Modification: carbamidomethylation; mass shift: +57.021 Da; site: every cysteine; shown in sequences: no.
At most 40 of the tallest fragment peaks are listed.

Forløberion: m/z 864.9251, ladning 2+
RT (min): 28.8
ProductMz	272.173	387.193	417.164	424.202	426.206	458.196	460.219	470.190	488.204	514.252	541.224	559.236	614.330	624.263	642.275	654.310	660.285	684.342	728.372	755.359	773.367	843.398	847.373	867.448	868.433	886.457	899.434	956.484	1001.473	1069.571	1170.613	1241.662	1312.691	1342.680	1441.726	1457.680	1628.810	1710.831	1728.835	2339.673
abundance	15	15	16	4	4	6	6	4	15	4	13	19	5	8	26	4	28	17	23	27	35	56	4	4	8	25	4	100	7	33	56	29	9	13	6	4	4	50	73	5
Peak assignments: 272.173 y2 +PR, 387.193 y3 +D, 614.330 y5 +NI, 728.372 y6 +N, 843.398 y7 +D, 956.484 y8 +L, 1069.571 y9 +L, 1170.613 y10 +T, 1241.662 y11 +A, 1312.691 y12 +A, 1441.726 y13 +E, 417.164 b4, 488.204 b5 +A, 559.236 b6 +A, 660.285 b7 +T, 773.367 b8 +L, 886.457 b9 +L, 1001.473 b10 +D, 1457.680 b14, 470.190 b5-H2O, 541.224 b6-H2O, 642.275 b7-H2O, 755.359 b8-H2O, 868.433 b9-H2O
Rank 1: TDAEAATLLDNNIDPR - 0.99
PTMs: none
Theoretical neutral mass: 1727.8326 Da
Error: +1.8 ppm
Share of listed intensity explained: 73%
Backbone bonds with an ion: 11 of 15

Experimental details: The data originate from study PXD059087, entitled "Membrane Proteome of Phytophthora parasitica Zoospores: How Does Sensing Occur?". The biological material was derived from Phytophthora nicotianae. Experimental condition: material: zoospore flagella membrane fraction; time: zoospore stage; medium: V8 liquid medium, then 2% water agar for 7 days, zoospores released in water; extract: membrane-enriched (Mem-PER), SDS-PAGE gel band in-gel tryptic digest. The digestion used trypsin. Recorded on timsTOF Pro.